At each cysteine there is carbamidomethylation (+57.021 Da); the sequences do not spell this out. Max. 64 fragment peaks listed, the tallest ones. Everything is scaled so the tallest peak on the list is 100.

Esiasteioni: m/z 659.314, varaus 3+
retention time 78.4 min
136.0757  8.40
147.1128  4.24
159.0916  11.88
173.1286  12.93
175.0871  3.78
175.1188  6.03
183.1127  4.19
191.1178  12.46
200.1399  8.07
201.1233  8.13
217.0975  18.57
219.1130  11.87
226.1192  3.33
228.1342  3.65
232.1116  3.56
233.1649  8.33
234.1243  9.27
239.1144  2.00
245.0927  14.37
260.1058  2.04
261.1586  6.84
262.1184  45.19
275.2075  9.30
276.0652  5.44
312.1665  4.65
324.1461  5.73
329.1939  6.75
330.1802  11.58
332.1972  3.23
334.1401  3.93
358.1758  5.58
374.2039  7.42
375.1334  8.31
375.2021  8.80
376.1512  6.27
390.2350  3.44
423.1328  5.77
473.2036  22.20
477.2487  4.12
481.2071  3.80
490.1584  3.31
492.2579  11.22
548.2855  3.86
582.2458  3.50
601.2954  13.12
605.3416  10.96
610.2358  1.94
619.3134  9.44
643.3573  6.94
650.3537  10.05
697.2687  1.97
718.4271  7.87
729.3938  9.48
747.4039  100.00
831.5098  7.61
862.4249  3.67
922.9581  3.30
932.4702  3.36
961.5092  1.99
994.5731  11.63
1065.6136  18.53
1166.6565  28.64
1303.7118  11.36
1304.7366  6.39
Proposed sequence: FNIFAFDCVDPPYDKK, probability 99%
PTMs: only the fixed ones; Formula: C93H130N20O26S; Explained intensity: 49%; Cleavages seen: 8 of 15; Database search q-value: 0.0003; Residues whose order the peaks leave open: F1-N2, F4-V9, P12-Y13
Annotated peaks:
136.0757 → imm Y
147.1128 → y1
234.1243 → a2
245.0927 → b2-NH3
262.1184 → b2
275.2075 → y2
332.1972 → internal IFA
334.1401 → internal AFD
358.1758 → b3-NH3
374.2039 → y6²⁺
375.1334 → internal DCV
375.2021 → b3
376.1512 → internal PYD
390.2350 → y3
423.1328 → internal FDC
473.2036 → internal DPPY
481.2071 → internal FAFD
490.1584 → internal DCVD
601.2954 → internal PPYDK
650.3537 → y5
729.3938 → y6-H2O
747.4039 → y6
862.4249 → y7

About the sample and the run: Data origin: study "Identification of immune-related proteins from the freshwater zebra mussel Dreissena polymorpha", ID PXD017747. The sample derives from Dreissena polymorpha. Enzyme: trypsin. The data come from Q Exactive HF.